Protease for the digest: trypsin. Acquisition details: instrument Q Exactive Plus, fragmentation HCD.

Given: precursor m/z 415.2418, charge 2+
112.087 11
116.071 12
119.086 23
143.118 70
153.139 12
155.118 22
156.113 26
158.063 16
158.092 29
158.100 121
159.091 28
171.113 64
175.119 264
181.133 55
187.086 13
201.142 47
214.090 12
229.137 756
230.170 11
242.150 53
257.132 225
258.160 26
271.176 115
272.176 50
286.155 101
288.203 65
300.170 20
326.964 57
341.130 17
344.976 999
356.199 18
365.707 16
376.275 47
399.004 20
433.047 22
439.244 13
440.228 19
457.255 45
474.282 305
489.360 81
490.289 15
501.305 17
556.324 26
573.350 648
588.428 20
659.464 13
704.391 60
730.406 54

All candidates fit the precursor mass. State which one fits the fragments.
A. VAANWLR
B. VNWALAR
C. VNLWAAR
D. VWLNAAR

VAANWLR, labeled A.

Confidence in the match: highly likely
Fragment annotation: 112.087 [Imm-R-NH3], 143.118 [a2], 158.092 [y1-NH3], 159.091 [Imm-W], 171.113 [b2], 175.119 [y1], 242.150 [b3], 271.176 [y2-NH3], 286.155 [y4-NH3++], 288.203 [y2], 365.707 [y6++], 457.255 [y3-NH3], 474.282 [y3], 730.406 [y6]